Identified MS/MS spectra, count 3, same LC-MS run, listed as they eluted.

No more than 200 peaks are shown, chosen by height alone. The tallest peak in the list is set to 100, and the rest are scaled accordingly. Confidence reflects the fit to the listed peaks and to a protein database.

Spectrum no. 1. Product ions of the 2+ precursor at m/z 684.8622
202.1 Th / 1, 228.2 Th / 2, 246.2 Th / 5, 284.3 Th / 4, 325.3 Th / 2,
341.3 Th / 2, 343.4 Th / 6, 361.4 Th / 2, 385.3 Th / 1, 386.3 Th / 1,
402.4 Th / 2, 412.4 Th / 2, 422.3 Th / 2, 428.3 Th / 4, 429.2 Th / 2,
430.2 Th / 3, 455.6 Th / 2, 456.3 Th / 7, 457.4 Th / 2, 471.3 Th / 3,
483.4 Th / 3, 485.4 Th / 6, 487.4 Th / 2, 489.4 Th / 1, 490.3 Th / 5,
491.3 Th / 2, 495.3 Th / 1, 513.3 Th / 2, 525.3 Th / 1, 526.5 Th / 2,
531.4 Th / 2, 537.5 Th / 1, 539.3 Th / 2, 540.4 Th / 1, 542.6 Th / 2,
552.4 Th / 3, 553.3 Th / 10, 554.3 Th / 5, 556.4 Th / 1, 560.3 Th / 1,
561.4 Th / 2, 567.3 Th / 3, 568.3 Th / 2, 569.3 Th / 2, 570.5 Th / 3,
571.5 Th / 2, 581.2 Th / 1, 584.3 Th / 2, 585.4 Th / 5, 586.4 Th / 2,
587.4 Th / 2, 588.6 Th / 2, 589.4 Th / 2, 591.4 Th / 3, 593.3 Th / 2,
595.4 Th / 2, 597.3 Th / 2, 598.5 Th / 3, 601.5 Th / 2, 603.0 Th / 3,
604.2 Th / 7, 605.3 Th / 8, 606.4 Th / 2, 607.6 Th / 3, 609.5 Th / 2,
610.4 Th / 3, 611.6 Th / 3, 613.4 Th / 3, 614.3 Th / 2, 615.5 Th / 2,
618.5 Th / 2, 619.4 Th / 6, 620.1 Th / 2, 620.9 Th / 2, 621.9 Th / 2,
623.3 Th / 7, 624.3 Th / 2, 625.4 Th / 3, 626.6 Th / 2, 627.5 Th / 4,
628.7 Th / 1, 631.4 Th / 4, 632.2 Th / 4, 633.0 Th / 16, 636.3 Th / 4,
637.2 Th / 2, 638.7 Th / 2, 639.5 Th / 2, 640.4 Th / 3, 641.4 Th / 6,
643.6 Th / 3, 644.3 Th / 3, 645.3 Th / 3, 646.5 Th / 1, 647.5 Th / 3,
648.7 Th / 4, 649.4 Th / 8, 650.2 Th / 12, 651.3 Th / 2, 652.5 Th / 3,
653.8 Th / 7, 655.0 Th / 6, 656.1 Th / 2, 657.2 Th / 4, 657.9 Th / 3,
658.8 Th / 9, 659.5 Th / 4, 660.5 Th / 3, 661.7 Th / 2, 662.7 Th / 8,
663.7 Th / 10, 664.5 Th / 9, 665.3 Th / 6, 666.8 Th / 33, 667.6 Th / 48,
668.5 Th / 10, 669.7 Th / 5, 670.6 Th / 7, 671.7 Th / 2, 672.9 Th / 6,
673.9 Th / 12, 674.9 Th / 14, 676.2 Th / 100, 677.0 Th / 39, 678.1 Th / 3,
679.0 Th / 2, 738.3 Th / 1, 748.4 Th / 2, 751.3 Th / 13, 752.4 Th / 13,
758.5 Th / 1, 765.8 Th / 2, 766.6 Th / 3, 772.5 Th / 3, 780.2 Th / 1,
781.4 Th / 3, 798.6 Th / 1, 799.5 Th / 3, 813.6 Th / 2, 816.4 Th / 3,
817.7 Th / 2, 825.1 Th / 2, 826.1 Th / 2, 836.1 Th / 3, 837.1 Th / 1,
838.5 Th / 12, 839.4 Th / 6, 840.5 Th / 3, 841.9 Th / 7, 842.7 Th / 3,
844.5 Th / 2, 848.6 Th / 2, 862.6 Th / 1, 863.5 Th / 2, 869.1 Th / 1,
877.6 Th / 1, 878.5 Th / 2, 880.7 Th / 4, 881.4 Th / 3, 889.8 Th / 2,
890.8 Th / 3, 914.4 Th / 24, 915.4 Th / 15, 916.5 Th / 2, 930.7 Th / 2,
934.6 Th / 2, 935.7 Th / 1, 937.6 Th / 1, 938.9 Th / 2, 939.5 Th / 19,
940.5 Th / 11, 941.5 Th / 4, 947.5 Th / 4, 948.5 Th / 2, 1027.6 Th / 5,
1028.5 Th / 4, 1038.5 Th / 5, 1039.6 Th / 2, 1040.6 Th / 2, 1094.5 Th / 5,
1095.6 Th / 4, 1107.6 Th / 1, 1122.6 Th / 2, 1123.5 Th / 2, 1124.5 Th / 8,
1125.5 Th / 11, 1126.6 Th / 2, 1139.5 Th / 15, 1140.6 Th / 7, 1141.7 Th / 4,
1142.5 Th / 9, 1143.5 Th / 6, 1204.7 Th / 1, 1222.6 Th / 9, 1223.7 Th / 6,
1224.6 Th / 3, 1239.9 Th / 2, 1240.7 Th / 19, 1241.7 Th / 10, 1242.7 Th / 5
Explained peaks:
422.3 y3 +FQK
553.3 y4 +M
781.4 y6 +VE
838.5 y7 +G
939.5 y8 +T
1038.5 y9 +V
1139.5 y10 +T
1240.7 y11 +T
430.2 b4
531.4 b5 +T
816.4 b8 +GVE
947.5 b9 +M
1222.6 b11 +FQ
1122.6 y10-NH3
513.3 b5-H2O
799.5 b8-NH3
676.2 precursor-H2O(2+)
554.3 y4 M+1
839.4 y7 M+1
940.5 y8 M+1
948.5 b9 M+1
1039.6 y9 M+1
1123.5 y10-NH3 M+1
1140.6 y10 M+1
1241.7 y11 M+1
Possible identities:
* KTTVTGVEMFQK | 99%
Order not shown by the fragments: V7-E8, F10-Q11

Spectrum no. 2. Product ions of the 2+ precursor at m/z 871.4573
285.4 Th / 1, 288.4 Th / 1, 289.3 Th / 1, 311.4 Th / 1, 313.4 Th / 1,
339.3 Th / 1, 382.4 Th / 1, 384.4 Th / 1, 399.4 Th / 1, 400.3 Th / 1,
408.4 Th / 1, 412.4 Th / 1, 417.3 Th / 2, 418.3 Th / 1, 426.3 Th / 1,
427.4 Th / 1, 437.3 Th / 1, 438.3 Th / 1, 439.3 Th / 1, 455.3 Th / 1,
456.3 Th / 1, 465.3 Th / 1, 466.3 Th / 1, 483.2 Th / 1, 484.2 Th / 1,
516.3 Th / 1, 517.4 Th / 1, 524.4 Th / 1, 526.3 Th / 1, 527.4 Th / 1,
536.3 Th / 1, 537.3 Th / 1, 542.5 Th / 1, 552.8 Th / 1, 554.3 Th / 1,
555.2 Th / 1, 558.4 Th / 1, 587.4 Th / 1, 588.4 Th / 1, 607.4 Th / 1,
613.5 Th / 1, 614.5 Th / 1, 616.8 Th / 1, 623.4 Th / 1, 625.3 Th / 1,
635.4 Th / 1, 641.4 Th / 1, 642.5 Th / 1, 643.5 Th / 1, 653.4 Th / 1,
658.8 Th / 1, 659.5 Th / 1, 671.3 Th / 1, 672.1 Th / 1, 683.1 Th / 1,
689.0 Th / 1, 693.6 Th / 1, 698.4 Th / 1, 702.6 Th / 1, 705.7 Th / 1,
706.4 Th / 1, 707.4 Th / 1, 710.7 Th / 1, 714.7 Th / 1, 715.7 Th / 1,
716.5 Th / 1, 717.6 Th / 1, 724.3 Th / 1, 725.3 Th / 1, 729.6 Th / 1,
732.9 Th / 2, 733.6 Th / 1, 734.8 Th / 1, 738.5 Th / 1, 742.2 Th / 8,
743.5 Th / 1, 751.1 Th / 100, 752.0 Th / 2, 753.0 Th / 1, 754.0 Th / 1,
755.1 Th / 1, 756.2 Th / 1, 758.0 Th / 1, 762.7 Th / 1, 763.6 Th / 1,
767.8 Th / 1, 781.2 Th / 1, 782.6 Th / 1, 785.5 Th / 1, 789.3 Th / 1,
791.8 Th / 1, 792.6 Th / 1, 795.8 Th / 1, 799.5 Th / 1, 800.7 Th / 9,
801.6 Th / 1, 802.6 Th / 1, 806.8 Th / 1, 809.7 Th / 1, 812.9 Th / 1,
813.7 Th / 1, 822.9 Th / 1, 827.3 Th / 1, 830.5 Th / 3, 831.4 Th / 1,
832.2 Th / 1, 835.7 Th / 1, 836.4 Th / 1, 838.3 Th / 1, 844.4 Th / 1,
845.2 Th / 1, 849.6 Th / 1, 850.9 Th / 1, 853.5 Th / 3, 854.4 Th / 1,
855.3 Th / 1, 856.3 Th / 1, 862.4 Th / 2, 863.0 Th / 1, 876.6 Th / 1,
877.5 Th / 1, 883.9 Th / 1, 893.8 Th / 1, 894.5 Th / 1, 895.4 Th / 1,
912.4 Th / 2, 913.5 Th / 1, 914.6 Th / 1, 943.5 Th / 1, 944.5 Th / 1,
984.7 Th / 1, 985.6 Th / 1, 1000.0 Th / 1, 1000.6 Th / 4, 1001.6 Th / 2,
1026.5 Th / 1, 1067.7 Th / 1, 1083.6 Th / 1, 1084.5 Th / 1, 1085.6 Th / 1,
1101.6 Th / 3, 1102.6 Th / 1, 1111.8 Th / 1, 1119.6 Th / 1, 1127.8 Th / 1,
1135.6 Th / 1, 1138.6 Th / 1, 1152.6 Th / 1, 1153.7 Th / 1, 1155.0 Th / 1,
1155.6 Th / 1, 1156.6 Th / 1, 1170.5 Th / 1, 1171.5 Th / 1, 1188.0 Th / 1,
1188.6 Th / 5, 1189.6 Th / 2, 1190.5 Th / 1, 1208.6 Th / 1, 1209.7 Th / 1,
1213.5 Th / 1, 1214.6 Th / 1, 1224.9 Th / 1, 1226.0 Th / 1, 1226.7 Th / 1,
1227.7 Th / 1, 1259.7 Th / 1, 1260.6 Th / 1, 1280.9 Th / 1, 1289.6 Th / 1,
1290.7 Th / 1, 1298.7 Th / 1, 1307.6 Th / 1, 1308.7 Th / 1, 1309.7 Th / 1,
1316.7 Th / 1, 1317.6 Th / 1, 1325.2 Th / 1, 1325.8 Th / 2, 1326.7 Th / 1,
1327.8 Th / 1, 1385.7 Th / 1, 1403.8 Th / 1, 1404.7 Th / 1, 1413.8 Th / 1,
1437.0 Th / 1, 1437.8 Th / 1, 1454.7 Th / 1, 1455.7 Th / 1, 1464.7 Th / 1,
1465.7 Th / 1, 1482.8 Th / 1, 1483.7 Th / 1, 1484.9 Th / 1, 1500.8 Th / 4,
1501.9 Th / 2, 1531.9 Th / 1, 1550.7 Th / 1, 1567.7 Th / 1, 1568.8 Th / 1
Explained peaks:
417.3 y3 +ELR
830.5 y7
1000.6 y9 +GI
1101.6 y10 +T
1188.6 y11 +S
1500.8 y15
751.1 y15(2+)
800.7 y16(2+) +V
1325.8 b15
418.3 y3 M+1
831.4 y7 M+1
1001.6 y9 M+1
1102.6 y10 M+1
1189.6 y11 M+1
1326.7 b15 M+1
1501.9 y15 M+1
Possible identities:
* AAVPSGASTGINEAVELR | 99%
Order not shown by the fragments: P4-A7, G10-I11, N12-V15, E16-R18

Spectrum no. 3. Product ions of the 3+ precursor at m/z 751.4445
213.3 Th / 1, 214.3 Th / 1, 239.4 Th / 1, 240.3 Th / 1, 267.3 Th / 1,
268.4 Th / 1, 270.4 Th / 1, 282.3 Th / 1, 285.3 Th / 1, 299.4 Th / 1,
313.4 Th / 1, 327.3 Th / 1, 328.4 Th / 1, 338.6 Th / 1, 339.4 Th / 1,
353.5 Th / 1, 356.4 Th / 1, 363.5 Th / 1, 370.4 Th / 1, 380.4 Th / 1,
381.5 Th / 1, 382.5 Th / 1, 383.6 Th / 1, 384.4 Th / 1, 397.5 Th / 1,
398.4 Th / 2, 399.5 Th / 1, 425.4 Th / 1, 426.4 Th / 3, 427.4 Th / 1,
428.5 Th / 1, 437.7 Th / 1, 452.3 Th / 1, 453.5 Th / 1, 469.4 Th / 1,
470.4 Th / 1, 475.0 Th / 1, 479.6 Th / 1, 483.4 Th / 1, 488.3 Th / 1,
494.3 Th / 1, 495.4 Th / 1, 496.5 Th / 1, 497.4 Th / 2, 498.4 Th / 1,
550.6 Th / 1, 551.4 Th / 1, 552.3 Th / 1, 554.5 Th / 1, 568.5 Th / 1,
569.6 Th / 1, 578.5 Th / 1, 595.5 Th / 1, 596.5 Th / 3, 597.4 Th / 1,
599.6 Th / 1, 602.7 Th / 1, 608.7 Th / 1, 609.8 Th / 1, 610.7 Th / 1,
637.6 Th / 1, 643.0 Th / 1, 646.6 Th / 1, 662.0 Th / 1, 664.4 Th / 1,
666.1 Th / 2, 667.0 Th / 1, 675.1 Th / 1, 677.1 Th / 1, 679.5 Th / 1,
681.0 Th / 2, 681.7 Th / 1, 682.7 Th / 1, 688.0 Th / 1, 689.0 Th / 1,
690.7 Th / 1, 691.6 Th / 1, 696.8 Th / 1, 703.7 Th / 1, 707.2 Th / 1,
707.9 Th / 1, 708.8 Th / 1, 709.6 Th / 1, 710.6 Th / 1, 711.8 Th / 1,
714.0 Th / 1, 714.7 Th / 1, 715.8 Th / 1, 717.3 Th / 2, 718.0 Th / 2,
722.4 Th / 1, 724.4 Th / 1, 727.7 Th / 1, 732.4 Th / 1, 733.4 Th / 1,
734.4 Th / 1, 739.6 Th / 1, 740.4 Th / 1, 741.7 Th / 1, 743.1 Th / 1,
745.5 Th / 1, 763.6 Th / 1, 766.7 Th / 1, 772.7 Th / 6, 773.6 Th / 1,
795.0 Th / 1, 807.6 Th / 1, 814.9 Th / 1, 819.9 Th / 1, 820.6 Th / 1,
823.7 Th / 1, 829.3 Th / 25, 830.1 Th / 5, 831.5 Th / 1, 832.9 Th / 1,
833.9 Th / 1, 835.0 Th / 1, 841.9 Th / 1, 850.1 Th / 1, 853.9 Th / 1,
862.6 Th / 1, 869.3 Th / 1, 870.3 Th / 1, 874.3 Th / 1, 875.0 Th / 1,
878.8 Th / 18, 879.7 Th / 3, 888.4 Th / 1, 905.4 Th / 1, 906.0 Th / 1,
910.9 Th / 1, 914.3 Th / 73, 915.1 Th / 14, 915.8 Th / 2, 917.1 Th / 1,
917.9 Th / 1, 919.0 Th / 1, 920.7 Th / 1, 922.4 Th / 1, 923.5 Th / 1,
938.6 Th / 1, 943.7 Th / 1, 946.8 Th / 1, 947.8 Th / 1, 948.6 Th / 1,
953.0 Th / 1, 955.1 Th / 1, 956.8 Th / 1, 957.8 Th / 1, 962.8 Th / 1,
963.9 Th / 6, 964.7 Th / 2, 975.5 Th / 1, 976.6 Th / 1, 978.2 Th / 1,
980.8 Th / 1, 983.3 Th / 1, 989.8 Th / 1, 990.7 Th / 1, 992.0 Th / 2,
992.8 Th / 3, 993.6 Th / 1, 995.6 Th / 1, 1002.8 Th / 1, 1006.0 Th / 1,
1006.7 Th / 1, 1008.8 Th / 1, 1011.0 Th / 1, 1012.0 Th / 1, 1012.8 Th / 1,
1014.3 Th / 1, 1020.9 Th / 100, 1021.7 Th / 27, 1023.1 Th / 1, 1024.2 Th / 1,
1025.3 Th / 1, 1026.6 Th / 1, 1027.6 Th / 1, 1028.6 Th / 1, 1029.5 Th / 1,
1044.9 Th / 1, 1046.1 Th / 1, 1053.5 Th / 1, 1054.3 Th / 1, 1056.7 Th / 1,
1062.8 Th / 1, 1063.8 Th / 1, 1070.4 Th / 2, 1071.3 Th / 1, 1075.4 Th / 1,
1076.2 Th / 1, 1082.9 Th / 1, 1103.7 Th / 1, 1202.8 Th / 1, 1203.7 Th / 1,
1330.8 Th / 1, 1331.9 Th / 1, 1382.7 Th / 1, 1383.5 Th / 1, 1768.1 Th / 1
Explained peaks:
772.7 y14(2+)
829.3 y15(2+) +I
878.8 y16(2+) +V
914.3 y17(2+) +A
963.9 y18(2+) +V
992.0 y19(2+) +G
1020.9 y20(2+) +G
681.0 y20(3+)
1070.4 y21(2+) +V
426.4 b5
497.4 b6 +A
596.5 b7 +V
398.4 a5
427.4 b5 M+1
498.4 b6 M+1
597.4 b7 M+1
Possible identities:
* LVGGVAVINVGAVTEVELKEKK | 90%
Order not shown by the fragments: N9-K22

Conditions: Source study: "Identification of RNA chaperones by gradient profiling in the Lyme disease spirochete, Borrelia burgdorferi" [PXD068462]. Taxon: Borreliella burgdorferi. Conditions of this sample: run type: fraction series; strain: B31-5A4; material: cell lysate; medium: BSK-II medium; extract: glycerol gradient 10-40% fraction; fraction: fraction 7. The digest was prepared with trypsin. Peptides were fragmented with CID and the spectra were recorded on LTQ Orbitrap Velos. Fragment m/z values are accurate only to about 0.5.